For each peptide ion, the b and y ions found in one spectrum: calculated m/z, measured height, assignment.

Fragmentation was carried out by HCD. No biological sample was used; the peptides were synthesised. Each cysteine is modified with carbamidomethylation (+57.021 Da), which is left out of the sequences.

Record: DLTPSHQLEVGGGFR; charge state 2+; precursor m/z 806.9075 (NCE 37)
- peak 175.119 199 [y1]
- peak 229.118 555 [b2]
- peak 322.187 22 [y2]
- peak 330.166 139 [b3]
- peak 379.209 59 [y3]
- peak 436.230 79 [y4]
- peak 493.252 409 [y5]
- peak 550.286 455 [y10(2+)]
- peak 592.320 525 [y6]
- peak 593.802 128 [y11(2+)]
- peak 642.328 276 [y12(2+)]
- peak 651.310 34 [b6]
- peak 692.852 68 [y13(2+)]
- peak 721.363 558 [y7]
- peak 779.368 70 [b7]
- peak 834.447 1000 [y8]
- peak 892.452 23 [b8]
- peak 962.505 833 [y9]
- peak 1021.495 29 [b9]
- peak 1099.564 281 [y10]
- peak 1186.596 290 [y11]
- peak 1283.649 713 [y12]
- peak 1384.697 32 [y13]

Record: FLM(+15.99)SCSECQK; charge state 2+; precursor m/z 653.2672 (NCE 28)
- peak 147.113 85 [y1]
- peak 261.160 344 [b2]
- peak 275.171 51 [y2]
- peak 406.157 17 [y6(2+)]
- peak 408.195 209 [b3]
- peak 435.202 190 [y3]
- peak 495.227 47 [b4]
- peak 523.191 548 [y8(2+)]
- peak 564.245 92 [y4]
- peak 579.733 339 [y9(2+)]
- peak 651.277 321 [y5]
- peak 655.258 26 [b5]
- peak 742.290 5 [b6]
- peak 811.307 337 [y6]
- peak 871.332 16 [b7]
- peak 898.339 1000 [y7]
- peak 1031.363 11 [b8]
- peak 1045.375 826 [y8]
- peak 1158.459 48 [y9]
- peak 1159.422 23 [b9]

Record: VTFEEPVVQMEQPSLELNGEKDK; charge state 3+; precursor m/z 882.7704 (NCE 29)
- peak 147.113 169 [y1]
- peak 201.123 389 [b2]
- peak 390.235 90 [y3]
- peak 477.234 171 [b4]
- peak 576.299 126 [y5]
- peak 606.277 161 [b5]
- peak 615.322 258 [y11(2+)]
- peak 690.342 232 [y6]
- peak 703.330 85 [b6]
- peak 802.398 121 [b7]
- peak 803.426 105 [y7]
- peak 809.393 138 [y14(2+)]
- peak 873.422 136 [y15(2+)]
- peak 922.957 150 [y16(2+)]
- peak 932.468 163 [y8]
- peak 1021.017 1000 [y18(2+)]
- peak 1045.552 80 [y9]
- peak 1085.538 128 [y19(2+)]
- peak 1132.584 167 [y10]
- peak 1150.060 106 [y20(2+)]
- peak 1223.594 172 [y21(2+)]
- peak 1229.637 614 [y11]
- peak 1357.696 79 [y12]
- peak 1486.738 137 [y13]
- peak 1617.779 106 [y14]

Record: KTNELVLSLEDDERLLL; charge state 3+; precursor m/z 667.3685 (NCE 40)
- peak 132.102 455 [y1]
- peak 230.150 60 [b2]
- peak 245.186 198 [y2]
- peak 293.663 41 [b5(2+)]
- peak 343.198 28 [b6(2+)]
- peak 344.193 55 [b3]
- peak 443.256 54 [b8(2+)]
- peak 473.235 295 [b4]
- peak 514.371 275 [y4]
- peak 586.320 735 [b5]
- peak 643.414 983 [y5]
- peak 685.388 1000 [b6]
- peak 758.441 422 [y6]
- peak 798.472 311 [b7]
- peak 821.918 258 [b14(2+)]
- peak 873.468 810 [y7]
- peak 878.460 95 [b15(2+)]
- peak 885.504 280 [b8]
- peak 998.588 31 [b9]
- peak 1002.510 803 [y8]
- peak 1115.594 163 [y9]
- peak 1202.626 215 [y10]
- peak 1315.710 34 [y11]

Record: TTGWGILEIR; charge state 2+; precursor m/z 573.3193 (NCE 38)
- peak 175.119 100 [y1]
- peak 203.103 219 [b2]
- peak 260.124 37 [b3]
- peak 288.203 487 [y2]
- peak 322.211 3 [y5(2+)]
- peak 417.246 130 [y3]
- peak 443.761 6 [y7(2+)]
- peak 446.203 14 [b4]
- peak 503.225 20 [b5]
- peak 530.330 365 [y4]
- peak 616.309 3 [b6]
- peak 643.414 156 [y5]
- peak 700.435 1000 [y6]
- peak 729.393 4 [b7]
- peak 886.515 196 [y7]
- peak 943.536 678 [y8]
- peak 1044.584 37 [y9]

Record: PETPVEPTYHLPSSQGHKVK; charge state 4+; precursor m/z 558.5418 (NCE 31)
- peak 147.113 154 [y1]
- peak 227.103 1000 [b2]
- peak 246.181 79 [y2]
- peak 256.171 42 [y4(2+)]
- peak 284.682 35 [y5(2+)]
- peak 323.182 28 [y9(3+)]
- peak 328.150 678 [b3]
- peak 374.276 66 [y3]
- peak 392.227 39 [y7(2+)]
- peak 406.563 159 [y11(3+)]
- peak 425.203 37 [b4]
- peak 435.743 30 [y8(2+)]
- peak 460.918 44 [y12(3+)]
- peak 484.270 729 [y9(2+)]
- peak 511.335 31 [y4]
- peak 524.271 293 [b5]
- peak 526.951 444 [y14(3+)]
- peak 540.812 177 [y10(2+)]
- peak 568.357 155 [y5]
- peak 576.272 135 [b10(2+)]
- peak 609.341 182 [y11(2+)]
- peak 632.814 47 [b11(2+)]
- peak 635.339 648 [y17(3+)]
- peak 653.314 248 [b6]
- peak 669.022 345 [y18(3+)]
- peak 690.873 127 [y12(2+)]
- peak 724.856 45 [b13(2+)]
- peak 741.397 148 [y13(2+)]
- peak 768.372 29 [b14(2+)]
- peak 783.447 38 [y7]
- peak 789.923 609 [y14(2+)]
- peak 854.444 172 [y15(2+)]
- peak 870.479 60 [y8]
- peak 903.979 93 [y16(2+)]
- peak 952.505 115 [y17(2+)]
- peak 967.532 573 [y9]
- peak 1014.478 31 [b9]
- peak 1080.616 53 [y10]

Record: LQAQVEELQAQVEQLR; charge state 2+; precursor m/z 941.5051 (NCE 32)
- peak 175.119 206 [y1]
- peak 242.150 787 [b2]
- peak 288.203 139 [y2]
- peak 313.187 353 [b3]
- peak 416.262 240 [y3]
- peak 441.246 243 [b4]
- peak 540.314 131 [b5]
- peak 545.304 321 [y4]
- peak 644.373 245 [y5]
- peak 669.357 65 [b6]
- peak 772.431 273 [y6]
- peak 798.399 98 [b7]
- peak 843.468 644 [y7]
- peak 911.483 53 [b8]
- peak 971.527 625 [y8]
- peak 1039.542 37 [b9]
- peak 1084.611 415 [y9]
- peak 1110.579 19 [b10]
- peak 1213.654 467 [y10]
- peak 1342.696 1000 [y11]
- peak 1441.765 551 [y12]
- peak 1569.823 149 [y13]
- peak 1640.860 352 [y14]